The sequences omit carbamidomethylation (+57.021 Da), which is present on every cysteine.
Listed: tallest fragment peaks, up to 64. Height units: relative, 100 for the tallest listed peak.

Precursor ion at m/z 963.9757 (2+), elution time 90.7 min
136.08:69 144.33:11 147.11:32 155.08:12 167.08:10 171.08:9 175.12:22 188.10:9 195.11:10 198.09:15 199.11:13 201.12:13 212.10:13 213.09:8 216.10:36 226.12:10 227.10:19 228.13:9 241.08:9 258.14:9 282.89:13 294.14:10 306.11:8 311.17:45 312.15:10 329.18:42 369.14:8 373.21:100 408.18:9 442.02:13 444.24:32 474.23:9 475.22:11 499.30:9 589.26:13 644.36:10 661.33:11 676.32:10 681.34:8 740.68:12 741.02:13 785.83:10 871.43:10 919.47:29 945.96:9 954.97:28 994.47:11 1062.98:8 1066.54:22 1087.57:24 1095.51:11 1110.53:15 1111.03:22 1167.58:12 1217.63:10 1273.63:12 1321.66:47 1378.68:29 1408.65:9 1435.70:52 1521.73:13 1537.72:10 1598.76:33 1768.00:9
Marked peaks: 147.11 -> y1 +K | 373.21 -> y3 +PE | 444.24 -> y4 +A | 644.36 -> y6 +SL | 919.47 -> y9 +SST | 1066.54 -> y10 +F | 1167.58 -> y11 +T | 1321.66 -> y13 +PG | 661.33 -> y13++ | 1378.68 -> y14 +G | 1435.70 -> y15 +G | 1598.76 -> y16 +Y | 216.10 -> b2 +QS | 329.18 -> b3 +L | 1095.51 -> b11 | 258.14 -> y2-H2O | 198.09 -> b2-H2O | 311.17 -> b3-H2O | 312.15 -> b3-NH3 | 474.23 -> b4-H2O | 475.22 -> b4-NH3 | 589.26 -> b6-NH3 | 1537.72 -> b16-NH3 | 188.10 -> a2 | 954.97 -> precursor-H2O++ | 155.08 -> GP internal | 199.11 -> PE-CO internal | 201.12 -> SL internal | 212.10 -> GGP internal | 227.10 -> PE internal | 136.08 -> imm(Y)
Leading candidate: QSLYGGPGTFSSTSLAPEK
Estimated probability: 0.99
Monoisotopic mass: 1925.9371 Da | Precursor mass error: -0.1 ppm | Intensity explained: 68% | Backbone bonds with an ion: 13 of 18 | Protein's organism: Sparus aurata | Neutral mass: 1925.937 Da

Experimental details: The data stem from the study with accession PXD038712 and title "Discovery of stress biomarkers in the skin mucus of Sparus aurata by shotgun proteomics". Source organism: Sparus aurata. Sample conditions: material: skin mucus; treatment: hypoxia. Protease used: trypsin. The instrument used was Q Exactive.